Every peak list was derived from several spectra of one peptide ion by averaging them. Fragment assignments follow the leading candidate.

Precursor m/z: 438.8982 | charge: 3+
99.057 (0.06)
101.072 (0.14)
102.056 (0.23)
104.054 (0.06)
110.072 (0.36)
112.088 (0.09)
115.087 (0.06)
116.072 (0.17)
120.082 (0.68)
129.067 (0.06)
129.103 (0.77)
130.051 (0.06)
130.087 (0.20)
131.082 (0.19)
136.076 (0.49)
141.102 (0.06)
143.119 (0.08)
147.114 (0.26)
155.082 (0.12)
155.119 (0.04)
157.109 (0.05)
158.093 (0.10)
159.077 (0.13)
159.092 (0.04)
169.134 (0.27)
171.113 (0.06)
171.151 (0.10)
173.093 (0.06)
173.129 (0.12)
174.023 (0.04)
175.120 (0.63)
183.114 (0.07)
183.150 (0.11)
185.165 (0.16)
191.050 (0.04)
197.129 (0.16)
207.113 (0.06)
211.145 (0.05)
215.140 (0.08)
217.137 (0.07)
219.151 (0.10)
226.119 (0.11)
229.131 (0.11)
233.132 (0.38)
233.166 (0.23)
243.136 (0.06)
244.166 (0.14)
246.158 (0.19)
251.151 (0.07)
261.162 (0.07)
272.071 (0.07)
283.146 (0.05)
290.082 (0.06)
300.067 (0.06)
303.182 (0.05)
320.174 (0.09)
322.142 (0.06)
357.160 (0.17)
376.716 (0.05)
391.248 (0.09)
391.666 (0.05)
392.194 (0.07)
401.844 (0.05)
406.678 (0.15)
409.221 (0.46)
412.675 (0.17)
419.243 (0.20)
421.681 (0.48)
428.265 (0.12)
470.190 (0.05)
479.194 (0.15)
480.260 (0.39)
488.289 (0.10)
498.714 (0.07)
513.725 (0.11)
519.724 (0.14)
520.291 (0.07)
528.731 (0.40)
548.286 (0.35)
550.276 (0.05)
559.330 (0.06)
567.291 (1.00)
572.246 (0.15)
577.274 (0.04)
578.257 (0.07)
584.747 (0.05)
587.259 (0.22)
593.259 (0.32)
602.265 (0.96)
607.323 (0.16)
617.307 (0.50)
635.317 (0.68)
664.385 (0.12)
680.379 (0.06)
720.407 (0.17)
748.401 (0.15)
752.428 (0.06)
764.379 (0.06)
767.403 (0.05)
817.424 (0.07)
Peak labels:
y(1) +R 175.120
y(2) +A 246.158
y(3) +Y 409.221
y(4) +A 480.260
y(5) +S 567.291
y(6) +L 680.379
y(7) +S 767.403
b(2) +RY 320.174
b(3) +V 419.243
b(4) +E 548.286
b(5) +S 635.317
b(6) +L 748.401
y(1)-18 157.109
y(1)-17 158.093
y(2)-17 229.131
y(3)-17 392.194
b(5)-18 617.307
b(7)-18 817.424
a(3) 391.248
a(4) 520.291
a(5) 607.323
a(6) 720.407
int SAY 322.142
imm E 102.056
imm R-17 112.088
imm Y 136.076
Suggested sequence: RYVESLSAYAR
Certainty: near certain, 99%
PTMs: none
Chemical formula: C58H91N17O18
Theoretical neutral mass: 1313.6728 Da
Explained intensity: 37%
Backbone bonds with an ion: 9 of 10
Source protein: UvrABC system protein A (uvrA, P0A698)
Order not shown by the fragments: R1-Y2

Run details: The material is from Escherichia coli. The peptide ions were fragmented by HCD.